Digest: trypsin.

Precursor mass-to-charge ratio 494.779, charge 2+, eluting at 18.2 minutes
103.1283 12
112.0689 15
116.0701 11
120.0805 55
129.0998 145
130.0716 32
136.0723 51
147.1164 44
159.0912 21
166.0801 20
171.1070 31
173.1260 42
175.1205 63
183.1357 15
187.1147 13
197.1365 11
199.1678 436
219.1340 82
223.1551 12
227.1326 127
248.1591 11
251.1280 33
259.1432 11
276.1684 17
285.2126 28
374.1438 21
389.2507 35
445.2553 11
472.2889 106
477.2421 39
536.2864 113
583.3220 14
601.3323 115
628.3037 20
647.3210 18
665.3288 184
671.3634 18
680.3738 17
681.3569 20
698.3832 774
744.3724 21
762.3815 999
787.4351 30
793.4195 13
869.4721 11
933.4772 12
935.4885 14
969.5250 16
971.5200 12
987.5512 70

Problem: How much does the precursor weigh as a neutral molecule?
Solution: The m/z less the proton mass (1.00728), all multiplied by 2, is 987.543 Da.

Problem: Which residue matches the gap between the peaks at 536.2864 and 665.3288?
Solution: For a gap of 129.0424, the match is glutamate (E), with residue mass 129.0426.

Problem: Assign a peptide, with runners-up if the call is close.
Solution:
1. LIPEM[Oxidation]LTR	high

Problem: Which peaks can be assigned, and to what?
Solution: 175.1205 = y1 +R; 276.1684 = y2 +T; 389.2507 = y3 +L; 536.2864 = y4 +M[Oxidation]; 665.3288 = y5 +E; 762.3815 = y6 +P; 259.1432 = y2-NH3; 472.2889 = y4-CH4SO; 601.3323 = y5-CH4SO; 647.3210 = y5-H2O; 698.3832 = y6-CH4SO; 744.3724 = y6-H2O

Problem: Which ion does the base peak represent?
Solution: mz=762.3815; ion=y6; description=the last 6 residues (PEMLTR), charge 1+

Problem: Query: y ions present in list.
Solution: y1, y2, y3, y4, y5 and y6.